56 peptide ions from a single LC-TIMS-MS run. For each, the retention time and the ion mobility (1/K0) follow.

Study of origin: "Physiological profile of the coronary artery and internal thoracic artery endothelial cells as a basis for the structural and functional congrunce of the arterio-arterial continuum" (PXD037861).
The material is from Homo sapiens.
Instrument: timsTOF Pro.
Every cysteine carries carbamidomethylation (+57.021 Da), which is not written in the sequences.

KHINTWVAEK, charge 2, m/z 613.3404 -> 1/K0 0.960, RT 9.3 min
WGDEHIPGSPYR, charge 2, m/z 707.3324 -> 1/K0 1.015, RT 18.5 min
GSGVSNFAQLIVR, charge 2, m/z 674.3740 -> 1/K0 1.009, RT 31.8 min
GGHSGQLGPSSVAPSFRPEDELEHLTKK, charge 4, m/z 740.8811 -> 1/K0 1.024, RT 25.0 min
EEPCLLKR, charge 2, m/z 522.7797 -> 1/K0 0.879, RT 11.7 min
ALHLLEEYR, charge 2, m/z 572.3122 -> 1/K0 0.954, RT 20.4 min
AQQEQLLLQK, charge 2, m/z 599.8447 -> 1/K0 0.968, RT 16.4 min
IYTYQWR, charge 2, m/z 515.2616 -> 1/K0 0.867, RT 20.0 min
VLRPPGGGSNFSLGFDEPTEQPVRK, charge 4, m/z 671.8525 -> 1/K0 1.011, RT 25.2 min
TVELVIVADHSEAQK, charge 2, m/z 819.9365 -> 1/K0 1.147, RT 21.1 min
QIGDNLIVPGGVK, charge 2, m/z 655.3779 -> 1/K0 1.016, RT 24.3 min
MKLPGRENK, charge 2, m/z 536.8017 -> 1/K0 0.898, RT 7.9 min
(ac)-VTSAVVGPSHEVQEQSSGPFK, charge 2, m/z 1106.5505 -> 1/K0 1.245, RT 28.3 min
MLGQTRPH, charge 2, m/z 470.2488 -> 1/K0 0.859, RT 7.7 min
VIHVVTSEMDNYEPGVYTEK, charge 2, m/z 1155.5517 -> 1/K0 1.250, RT 24.0 min
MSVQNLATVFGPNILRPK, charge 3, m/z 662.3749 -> 1/K0 0.973, RT 37.1 min
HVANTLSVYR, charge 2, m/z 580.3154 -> 1/K0 0.929, RT 12.4 min
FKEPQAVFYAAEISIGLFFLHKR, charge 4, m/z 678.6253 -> 1/K0 0.940, RT 46.7 min
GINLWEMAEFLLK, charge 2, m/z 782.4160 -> 1/K0 1.112, RT 47.4 min
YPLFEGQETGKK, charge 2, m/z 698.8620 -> 1/K0 1.021, RT 15.5 min
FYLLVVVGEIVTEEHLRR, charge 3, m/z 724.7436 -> 1/K0 0.994, RT 46.6 min
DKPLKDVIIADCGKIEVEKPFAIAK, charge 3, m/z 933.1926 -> 1/K0 1.188, RT 27.8 min
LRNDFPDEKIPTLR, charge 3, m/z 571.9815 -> 1/K0 0.891, RT 21.6 min
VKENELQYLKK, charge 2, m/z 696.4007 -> 1/K0 1.036, RT 12.5 min
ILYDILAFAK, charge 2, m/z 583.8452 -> 1/K0 0.942, RT 38.0 min
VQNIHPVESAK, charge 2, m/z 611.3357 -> 1/K0 0.974, RT 8.5 min
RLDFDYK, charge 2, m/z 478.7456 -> 1/K0 0.868, RT 15.2 min
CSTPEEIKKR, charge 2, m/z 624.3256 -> 1/K0 0.942, RT 6.8 min
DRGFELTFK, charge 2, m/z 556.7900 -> 1/K0 0.900, RT 22.7 min
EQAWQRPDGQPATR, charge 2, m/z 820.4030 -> 1/K0 1.063, RT 11.2 min
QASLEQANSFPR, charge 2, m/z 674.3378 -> 1/K0 1.010, RT 16.7 min
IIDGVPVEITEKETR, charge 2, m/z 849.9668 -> 1/K0 1.190, RT 22.6 min
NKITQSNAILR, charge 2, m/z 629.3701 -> 1/K0 0.981, RT 11.9 min
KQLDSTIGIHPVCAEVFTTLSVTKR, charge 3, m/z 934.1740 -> 1/K0 1.173, RT 29.9 min
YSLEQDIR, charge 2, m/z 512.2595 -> 1/K0 0.865, RT 17.1 min
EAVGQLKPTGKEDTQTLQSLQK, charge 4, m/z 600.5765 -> 1/K0 0.938, RT 17.1 min
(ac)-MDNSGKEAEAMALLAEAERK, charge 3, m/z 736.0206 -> 1/K0 1.046, RT 33.7 min
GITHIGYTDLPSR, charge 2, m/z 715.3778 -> 1/K0 1.044, RT 19.0 min
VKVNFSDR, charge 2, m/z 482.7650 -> 1/K0 0.862, RT 10.8 min
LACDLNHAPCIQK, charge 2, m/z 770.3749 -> 1/K0 1.066, RT 14.9 min
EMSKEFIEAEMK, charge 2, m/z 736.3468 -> 1/K0 1.072, RT 20.5 min
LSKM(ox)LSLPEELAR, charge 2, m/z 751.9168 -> 1/K0 1.094, RT 29.9 min
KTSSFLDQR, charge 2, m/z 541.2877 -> 1/K0 0.894, RT 11.0 min
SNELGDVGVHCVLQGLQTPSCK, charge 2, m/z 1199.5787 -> 1/K0 1.275, RT 29.1 min
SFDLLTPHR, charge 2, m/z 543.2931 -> 1/K0 0.902, RT 21.2 min
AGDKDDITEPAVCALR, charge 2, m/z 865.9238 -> 1/K0 1.106, RT 19.0 min
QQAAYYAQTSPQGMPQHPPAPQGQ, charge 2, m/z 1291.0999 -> 1/K0 1.274, RT 19.2 min
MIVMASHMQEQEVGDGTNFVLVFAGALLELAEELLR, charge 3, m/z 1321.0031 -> 1/K0 1.250, RT 48.7 min
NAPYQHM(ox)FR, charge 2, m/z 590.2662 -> 1/K0 0.909, RT 16.0 min
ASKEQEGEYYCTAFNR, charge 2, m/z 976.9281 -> 1/K0 1.149, RT 16.3 min
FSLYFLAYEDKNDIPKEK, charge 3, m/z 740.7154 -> 1/K0 0.996, RT 31.7 min
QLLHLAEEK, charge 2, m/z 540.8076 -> 1/K0 0.926, RT 14.7 min
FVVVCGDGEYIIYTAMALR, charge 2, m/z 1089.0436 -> 1/K0 1.248, RT 43.8 min
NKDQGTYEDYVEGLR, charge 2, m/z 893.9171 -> 1/K0 1.121, RT 21.5 min
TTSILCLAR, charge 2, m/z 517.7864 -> 1/K0 0.865, RT 23.2 min
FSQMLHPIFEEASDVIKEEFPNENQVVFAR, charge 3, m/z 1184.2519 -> 1/K0 1.211, RT 43.2 min